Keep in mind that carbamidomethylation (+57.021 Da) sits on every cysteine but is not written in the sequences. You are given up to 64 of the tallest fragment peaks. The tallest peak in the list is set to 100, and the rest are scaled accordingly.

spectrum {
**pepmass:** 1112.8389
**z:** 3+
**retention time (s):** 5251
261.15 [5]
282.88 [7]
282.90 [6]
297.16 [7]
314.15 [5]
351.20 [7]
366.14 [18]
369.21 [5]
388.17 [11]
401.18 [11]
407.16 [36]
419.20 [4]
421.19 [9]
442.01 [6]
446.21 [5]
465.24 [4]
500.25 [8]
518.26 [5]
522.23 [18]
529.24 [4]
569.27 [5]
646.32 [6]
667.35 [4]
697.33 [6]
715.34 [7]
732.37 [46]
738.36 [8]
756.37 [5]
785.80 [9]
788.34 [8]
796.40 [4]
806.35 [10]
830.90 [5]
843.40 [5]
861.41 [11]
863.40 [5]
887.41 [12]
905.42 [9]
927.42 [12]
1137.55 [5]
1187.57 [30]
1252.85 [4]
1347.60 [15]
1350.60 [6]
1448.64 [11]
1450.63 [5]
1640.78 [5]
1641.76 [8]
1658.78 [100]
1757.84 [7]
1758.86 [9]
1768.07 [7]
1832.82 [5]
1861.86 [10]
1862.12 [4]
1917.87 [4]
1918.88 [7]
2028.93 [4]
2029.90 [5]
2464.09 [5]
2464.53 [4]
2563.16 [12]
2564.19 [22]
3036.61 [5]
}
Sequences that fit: {"[Gln->pyro-Glu]-QCVCDKVTMSVQCVPLTCPTQEPITCNK": 0.90}
Intensity explained: 51%
Explained peaks: 261.15 y2, 388.17 int VQC, 419.20 int VTMS, 421.19 y3, 446.21 int MSVQ, 522.23 y4, 569.27 int PLTCP, 715.34 y6-NH3, 732.37 y6, 843.40 y7-H2O, 861.41 y7, 1187.57 y10, 1347.60 y11, 1448.64 y12, 1640.78 y14-H2O, 1641.76 y14-NH3, 1658.78 y14, 1757.84 y15, 1758.86 y15+i, 1917.87 y16, 1918.88 y16+i, 2563.16 y22

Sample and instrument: Organism: Sparus aurata. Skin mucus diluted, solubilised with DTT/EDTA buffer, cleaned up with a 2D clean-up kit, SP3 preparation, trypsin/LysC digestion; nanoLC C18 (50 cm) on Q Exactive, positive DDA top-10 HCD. Sample details: material: skin mucus; treatment: hypoxia. Digestion protease: trypsin. The instrument used was Q Exactive.